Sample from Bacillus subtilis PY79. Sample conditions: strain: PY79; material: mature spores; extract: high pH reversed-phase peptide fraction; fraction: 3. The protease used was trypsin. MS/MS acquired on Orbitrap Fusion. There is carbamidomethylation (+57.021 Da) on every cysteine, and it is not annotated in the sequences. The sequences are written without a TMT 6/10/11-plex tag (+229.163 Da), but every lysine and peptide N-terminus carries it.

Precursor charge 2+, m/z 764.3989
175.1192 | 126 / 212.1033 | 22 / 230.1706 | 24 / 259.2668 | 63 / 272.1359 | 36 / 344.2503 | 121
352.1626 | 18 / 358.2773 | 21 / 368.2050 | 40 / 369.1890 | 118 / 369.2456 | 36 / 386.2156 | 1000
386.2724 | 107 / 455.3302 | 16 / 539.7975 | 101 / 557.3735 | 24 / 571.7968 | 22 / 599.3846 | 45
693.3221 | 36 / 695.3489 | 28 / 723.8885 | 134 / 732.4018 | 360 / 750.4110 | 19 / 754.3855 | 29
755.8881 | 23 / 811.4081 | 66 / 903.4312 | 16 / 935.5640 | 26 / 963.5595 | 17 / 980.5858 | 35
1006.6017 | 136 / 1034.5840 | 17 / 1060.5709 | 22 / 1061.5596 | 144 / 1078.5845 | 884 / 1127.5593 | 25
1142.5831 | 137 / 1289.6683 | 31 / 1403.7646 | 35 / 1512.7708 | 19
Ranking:
#1 RPGSM(+15.99)GPVDPNR 90%
Mods: oxidation on M5 | Error: +0.4 ppm | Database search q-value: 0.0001 | Protein match: Large ribosomal subunit protein uL3 (rplC, P42920) | Position in protein: 142-153 | Neutral mass: 1526.783 Da | Residues the ladder does not order: P2-M5, G6-D9, P10-N11
Explained peaks: y1 = 175.1192 | whole tag = 230.1706 | y2-NH3 = 272.1359 | a1 = 358.2773 | y3-H2O = 368.2050 | y3-NH3 = 369.1890 | y3 = 386.2156 | b1 = 386.2724 | a2 = 455.3302 | b9²⁺ = 571.7968 | p-CH4SO²⁺ = 732.4018 | y7 = 754.3855 | p-NH3²⁺ = 755.8881 | b8-CH4SO = 963.5595 | b9-CH4SO = 1078.5845 | b9 = 1142.5831